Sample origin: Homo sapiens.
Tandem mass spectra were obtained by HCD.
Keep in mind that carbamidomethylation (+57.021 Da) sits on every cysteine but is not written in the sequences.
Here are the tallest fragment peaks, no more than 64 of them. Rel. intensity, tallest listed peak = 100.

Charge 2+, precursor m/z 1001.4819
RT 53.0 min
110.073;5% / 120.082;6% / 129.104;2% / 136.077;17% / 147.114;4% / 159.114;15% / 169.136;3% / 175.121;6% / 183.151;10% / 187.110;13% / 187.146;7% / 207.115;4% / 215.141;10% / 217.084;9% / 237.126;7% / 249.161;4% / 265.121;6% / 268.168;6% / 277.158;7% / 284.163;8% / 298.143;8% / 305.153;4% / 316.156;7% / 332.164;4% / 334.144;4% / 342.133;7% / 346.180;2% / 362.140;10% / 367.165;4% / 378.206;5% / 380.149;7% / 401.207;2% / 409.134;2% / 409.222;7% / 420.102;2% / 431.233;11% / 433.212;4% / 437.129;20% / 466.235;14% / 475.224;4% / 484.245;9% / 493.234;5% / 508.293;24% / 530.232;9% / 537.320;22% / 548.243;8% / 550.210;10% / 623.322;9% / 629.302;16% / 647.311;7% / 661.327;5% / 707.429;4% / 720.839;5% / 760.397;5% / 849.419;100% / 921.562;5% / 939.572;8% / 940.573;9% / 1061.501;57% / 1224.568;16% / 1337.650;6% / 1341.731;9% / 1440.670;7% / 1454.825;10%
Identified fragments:
175.121  y1
409.222  y3
508.293  y4
623.322  y5
849.419  y7
1061.501  y9
1224.568  y10
1337.650  y11
187.110  b2
401.207  b4
268.168  b3-H2O
484.245  b5-H2O
647.311  b6-H2O
760.397  b7-H2O
159.114  a2
217.084  int. DT
237.126  int. TY-CO
249.161  int. YL-CO
265.121  int. TY
277.158  int. YL
298.143  int. VDT-H2O
316.156  int. VDT
342.133  int. DPE
362.140  int. DTY-H2O
378.206  int. TYL
380.149  int. DTY
493.234  int. DTYL
120.082  Imm-F
136.077  Imm-Y
Putative peptide: SVVDTYLYPDPEDVFSR
Posterior probability: 99%
PTMs: none
Chemical formula: C91H132N20O31
Protein: Deoxyribonuclease-1-like 2 (DNASE1L2, Q92874)
Residues: 111-127
Protein's organism: Homo sapiens
Precursor neutral mass: 2000.949 Da
Residues the ladder does not order: S1-V2, V3-D4, T5-Y6, P9-D10, P11-E12, F15-S16